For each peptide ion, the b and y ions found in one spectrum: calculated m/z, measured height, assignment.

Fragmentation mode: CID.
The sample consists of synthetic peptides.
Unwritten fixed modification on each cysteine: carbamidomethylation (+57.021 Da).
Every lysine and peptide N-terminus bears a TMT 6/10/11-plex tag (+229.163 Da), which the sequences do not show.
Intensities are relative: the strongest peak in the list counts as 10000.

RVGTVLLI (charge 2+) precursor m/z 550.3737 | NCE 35
245.186 600 y_2
322.208 200 b_4 2+
358.270 500 y_3
371.742 1000 b_5 2+
386.271 200 b_1
428.284 6899 b_6 2+
484.826 10000 b_7 2+
485.340 3799 b_2
714.476 200 y_7
742.477 800 b_5
855.561 2400 b_6
968.645 500 b_7

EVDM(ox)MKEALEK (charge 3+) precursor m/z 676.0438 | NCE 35
345.223 116 y_4 2+
359.213 1511 b_1
376.276 3372 y_1
458.281 814 b_2
505.318 1744 y_2
573.308 10000 b_3
588.374 1395 y_6 2+
604.825 1047 b_6 2+
618.402 1860 y_3
669.346 349 b_7 2+
689.440 2325 y_4
704.864 1628 b_8 2+
720.344 233 b_4
727.412 8022 y_8 2+
761.406 1511 b_9 2+
784.925 465 y_9 2+
818.482 1395 y_5
825.928 2094 b_10 2+
834.459 1511 y_10 2+
851.384 233 b_5
1175.740 116 y_6

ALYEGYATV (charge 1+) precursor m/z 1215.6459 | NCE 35
414.291 1300 b_2
577.355 2300 b_3
706.397 4700 b_4
763.419 3799 b_5
915.446 100 y_8
926.482 8701 b_6
997.519 10000 b_7
1098.567 6001 b_8

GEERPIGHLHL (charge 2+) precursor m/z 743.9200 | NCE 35
269.161 900 y_2
287.192 100 b_1
382.245 300 y_3
416.234 900 b_2
519.304 200 y_4
545.277 1100 b_3
553.301 1300 b_8 2+
576.325 400 y_5
600.828 100 y_10 2+
609.843 2000 b_9 2+
678.373 10000 b_10 2+
689.409 100 y_6
701.378 900 b_4
786.462 800 y_7
911.515 500 b_6
942.563 900 y_8
968.536 500 b_7
1071.606 1200 y_9
1105.595 800 b_8
1200.648 200 y_10
1218.679 2000 b_9

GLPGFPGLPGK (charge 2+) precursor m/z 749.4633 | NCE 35
287.192 2400 b_1
376.276 1400 y_1
399.258 400 y_6 2+
400.276 5400 b_2
433.297 300 y_2
497.328 100 b_3
530.350 10000 y_3
549.829 400 y_9 2+
554.350 1200 b_4
606.371 300 y_10 2+
643.434 700 y_4
700.456 900 y_5
701.418 6099 b_5
797.508 9199 y_6
798.471 2700 b_6
855.493 900 b_7
944.577 700 y_7
968.577 3799 b_8
1001.598 500 y_8
1098.651 7700 y_9
1122.651 100 b_10
1211.735 100 y_10

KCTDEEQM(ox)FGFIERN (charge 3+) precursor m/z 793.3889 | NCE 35
482.270 10000 b_4 2+
546.792 1666 b_5 2+
611.313 3333 b_6 2+
675.342 4167 b_7 2+
678.357 833 y_5
735.378 4167 y_6
748.860 2500 b_8 2+
822.394 833 b_9 2+
882.447 1666 y_7
924.439 1666 b_11 2+
980.981 833 b_12 2+
1045.502 1666 b_13 2+

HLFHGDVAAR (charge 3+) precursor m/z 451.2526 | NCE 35
175.119 600 y_1
240.660 200 b_2 2+
246.156 100 y_2
314.194 500 b_3 2+
317.193 800 y_3
363.188 7202 y_7 2+
367.229 1500 b_1
382.724 5098 b_4 2+
411.235 2300 b_5 2+
416.262 2800 y_4
436.722 1500 y_8 2+
468.748 3301 b_6 2+
480.313 3401 b_2
493.264 600 y_9 2+
518.282 1300 b_7 2+
531.289 1801 y_5
553.801 1100 b_8 2+
588.310 10000 y_6
589.319 6499 b_9 2+
627.382 7700 b_3
725.369 1600 y_7